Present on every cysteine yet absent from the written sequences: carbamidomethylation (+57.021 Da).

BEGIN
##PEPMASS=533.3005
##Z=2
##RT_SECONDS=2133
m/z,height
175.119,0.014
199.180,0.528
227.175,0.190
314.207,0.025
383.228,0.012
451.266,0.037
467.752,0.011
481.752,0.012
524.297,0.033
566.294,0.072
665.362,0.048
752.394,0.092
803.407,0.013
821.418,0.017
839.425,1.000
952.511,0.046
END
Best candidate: LISSVDYLR
Confidence: confident
PTMs: none; Monoisotopic mass: 1064.5866 Da; Precursor mass error: -0.2 ppm; Share of listed intensity explained: 99%; Measured neutral mass: 1064.586 Da
Peak labels: y1 175.12 | y3 451.27 | y4 566.29 | y5 665.36 | y6 752.39 | y7 839.43 | y8 952.51 | b2 227.18 | b3 314.21 | y7-H2O 821.42 | y8-H2O^2 467.75 | b4-H2O 383.23 | a2 199.18 | precursor-H2O^2 524.30

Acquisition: Fragmentation was done with HCD. Origin: chemical peptide synthesis.